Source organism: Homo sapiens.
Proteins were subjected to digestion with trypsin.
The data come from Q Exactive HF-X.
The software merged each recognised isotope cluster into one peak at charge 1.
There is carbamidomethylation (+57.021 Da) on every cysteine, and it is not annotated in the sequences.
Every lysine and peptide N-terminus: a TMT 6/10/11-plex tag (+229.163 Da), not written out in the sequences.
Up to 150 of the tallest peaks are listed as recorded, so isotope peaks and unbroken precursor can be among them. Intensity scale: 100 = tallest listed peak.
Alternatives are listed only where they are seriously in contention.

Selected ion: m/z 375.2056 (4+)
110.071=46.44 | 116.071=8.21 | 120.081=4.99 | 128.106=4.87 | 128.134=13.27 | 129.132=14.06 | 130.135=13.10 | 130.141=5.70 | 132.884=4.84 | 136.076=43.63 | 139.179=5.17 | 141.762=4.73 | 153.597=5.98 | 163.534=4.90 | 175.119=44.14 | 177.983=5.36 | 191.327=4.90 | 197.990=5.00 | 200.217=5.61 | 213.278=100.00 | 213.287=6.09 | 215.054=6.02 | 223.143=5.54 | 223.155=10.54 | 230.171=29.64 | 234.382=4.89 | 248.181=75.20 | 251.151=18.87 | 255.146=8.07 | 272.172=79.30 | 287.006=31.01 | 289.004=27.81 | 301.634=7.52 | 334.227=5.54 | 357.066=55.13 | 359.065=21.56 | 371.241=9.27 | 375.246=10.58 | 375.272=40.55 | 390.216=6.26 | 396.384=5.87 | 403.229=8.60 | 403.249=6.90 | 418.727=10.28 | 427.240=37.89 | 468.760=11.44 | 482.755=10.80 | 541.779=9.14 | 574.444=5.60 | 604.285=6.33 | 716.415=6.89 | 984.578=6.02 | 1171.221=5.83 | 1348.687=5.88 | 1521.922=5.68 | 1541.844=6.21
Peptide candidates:
1. HLSPDGQYVPR (99%)
Modified residues: only the fixed ones | Elemental formula: C64[13C]4H105N18[15N]O19 | Explained intensity: 35% | Backbone bonds with an ion: 6 of 10 | Species: Homo sapiens
Labelled peaks:
175.119 y1
272.172 y2
371.241 y3
390.216 b5^2+
418.727 b6^2+
482.755 b7^2+
255.146 y2-17
110.071 H immonium
136.076 Y immonium
230.171 intact tag
128.134 tag reporter
129.132 tag reporter
130.135 tag reporter
130.141 tag reporter